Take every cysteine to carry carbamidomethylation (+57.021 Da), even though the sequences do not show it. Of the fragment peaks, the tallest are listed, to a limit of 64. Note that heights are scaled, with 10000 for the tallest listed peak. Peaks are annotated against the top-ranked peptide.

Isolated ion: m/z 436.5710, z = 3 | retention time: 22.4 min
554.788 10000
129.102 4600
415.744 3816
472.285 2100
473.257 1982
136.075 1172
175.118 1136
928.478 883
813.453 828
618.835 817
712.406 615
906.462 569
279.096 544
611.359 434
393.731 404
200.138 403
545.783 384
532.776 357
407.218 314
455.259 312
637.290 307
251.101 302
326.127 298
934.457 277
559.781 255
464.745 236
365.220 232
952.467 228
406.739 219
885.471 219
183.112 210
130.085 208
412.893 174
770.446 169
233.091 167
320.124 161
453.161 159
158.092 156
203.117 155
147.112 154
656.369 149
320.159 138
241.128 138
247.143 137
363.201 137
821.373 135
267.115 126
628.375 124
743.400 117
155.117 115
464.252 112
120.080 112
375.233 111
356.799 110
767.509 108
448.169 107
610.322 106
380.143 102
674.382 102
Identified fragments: 175.118 -> y1 +R | 375.233 -> y3 +SL | 472.285 -> y4 +P | 365.220 -> y6^2 +TR | 415.744 -> y7^2 +T | 473.257 -> y8^2 +D | 554.788 -> y9^2 +Y | 618.835 -> y10^2 +K | 412.893 -> y10^3 | 200.138 -> b2 +AK | 363.201 -> b3 +Y | 158.092 -> y1-NH3 | 455.259 -> y4-NH3 | 611.359 -> y5-NH3 | 712.406 -> y6-NH3 | 813.453 -> y7-NH3 | 406.739 -> y7-H2O^2 | 928.478 -> y8-NH3 | 464.252 -> y8-H2O^2 | 464.745 -> y8-NH3^2 | 545.783 -> y9-H2O^2 | 610.322 -> y10-NH3^2 | 183.112 -> b2-NH3 | 251.101 -> int. YD-CO | 279.096 -> int. YD | 380.143 -> int. YDT | 136.075 -> immonium Y
Peptide matches:
- AKYDTTRPSLR | almost certain, 99%
Monoisotopic mass: 1306.6993 Da | Error: -6.2 ppm | Matched intensity: 72% | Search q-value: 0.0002 | Measured neutral mass: 1306.691 Da | Order taken from the database: T6-R7, S9-L10

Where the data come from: Proteins were proteolysed with trypsin. Measured on Orbitrap Fusion Lumos (HCD).